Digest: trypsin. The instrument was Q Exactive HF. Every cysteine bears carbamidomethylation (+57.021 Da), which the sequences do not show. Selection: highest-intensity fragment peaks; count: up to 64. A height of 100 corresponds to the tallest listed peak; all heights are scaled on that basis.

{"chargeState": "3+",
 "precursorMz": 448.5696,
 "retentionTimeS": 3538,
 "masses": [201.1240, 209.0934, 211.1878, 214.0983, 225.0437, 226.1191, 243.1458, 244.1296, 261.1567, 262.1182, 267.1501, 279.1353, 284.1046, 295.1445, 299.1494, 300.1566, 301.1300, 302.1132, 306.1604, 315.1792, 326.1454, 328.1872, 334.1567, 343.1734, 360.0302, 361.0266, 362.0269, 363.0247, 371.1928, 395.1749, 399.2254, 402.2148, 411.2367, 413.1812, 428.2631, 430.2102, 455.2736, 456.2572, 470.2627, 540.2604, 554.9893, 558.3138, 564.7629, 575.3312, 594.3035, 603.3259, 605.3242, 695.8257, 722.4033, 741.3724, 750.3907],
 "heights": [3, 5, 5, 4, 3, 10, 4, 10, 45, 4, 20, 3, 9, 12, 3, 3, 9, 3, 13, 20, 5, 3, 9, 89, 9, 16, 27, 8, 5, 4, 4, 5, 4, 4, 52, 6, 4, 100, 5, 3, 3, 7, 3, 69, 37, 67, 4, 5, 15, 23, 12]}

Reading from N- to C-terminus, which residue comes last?
Lysine [K].

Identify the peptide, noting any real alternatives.
RGELFFFWNK
Chance of being right: 99%
Close rivals: none close

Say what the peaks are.
261.1567 = y2, 594.3035 = y4, 741.3724 = y5, 371.1928 = y5 2+, 343.1734 = b3, 456.2572 = b4, 603.3259 = b5, 750.3907 = b6, 243.1458 = y2-H2O, 244.1296 = y2-NH3, 430.2102 = y3-NH3, 326.1454 = b3-NH3, 315.1792 = a3, 428.2631 = a4, 575.3312 = a5, 722.4033 = a6, 267.1501 = int(FF-CO), 295.1445 = int(FF), 300.1566 = int(GEL), 301.1300 = int(WN), 306.1604 = int(FW-CO), 334.1567 = int(FW)

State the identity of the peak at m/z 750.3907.
The identity of the m/z 750.3907 peak is b6: the first 6 residues (RGELFF), charge 1+.